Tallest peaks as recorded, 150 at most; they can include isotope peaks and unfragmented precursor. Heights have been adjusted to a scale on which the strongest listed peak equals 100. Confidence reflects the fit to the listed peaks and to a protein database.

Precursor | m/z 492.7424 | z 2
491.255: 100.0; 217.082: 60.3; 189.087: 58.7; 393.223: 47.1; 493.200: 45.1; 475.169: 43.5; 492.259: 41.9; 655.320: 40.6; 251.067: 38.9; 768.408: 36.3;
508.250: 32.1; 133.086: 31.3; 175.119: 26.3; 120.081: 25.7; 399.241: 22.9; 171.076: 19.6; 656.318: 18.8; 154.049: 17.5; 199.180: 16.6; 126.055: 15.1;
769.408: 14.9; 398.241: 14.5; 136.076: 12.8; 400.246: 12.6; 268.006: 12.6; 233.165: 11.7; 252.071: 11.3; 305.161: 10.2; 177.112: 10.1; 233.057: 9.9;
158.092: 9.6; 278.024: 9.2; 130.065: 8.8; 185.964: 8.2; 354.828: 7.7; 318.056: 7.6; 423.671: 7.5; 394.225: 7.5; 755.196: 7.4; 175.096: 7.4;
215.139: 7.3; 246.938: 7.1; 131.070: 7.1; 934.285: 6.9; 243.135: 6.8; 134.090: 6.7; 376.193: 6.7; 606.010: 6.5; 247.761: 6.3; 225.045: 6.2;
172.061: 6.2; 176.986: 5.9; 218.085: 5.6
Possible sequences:
  SELFDAFR - 0.99
Modified residues: none; Calculated mass: 983.4712 Da; Matched intensity: 40%; Bond coverage: 5 of 7; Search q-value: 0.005; Source protein: ribonuclease Z (PTSG_02406, F2U241); Position in protein: 406-413; Residues whose order the peaks leave open: S1-E2, A6-F7
Peaks accounted for: 217.082 (b2), 189.087 (a2), 393.223 (y3), 655.320 (y5), 768.408 (y6), 508.250 (y4), 175.119 (y1), 120.081 (imm. F), 656.318 (y5 isotope), 769.408 (y6 isotope), 305.161 (y2-NH3), 158.092 (y1-NH3), 394.225 (y3 isotope), 215.139 (int EL-CO), 243.135 (int EL), 376.193 (y3-NH3), 218.085 (b2 isotope)

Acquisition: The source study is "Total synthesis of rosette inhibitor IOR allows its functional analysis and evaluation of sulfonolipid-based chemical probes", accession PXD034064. Digestion protease: trypsin.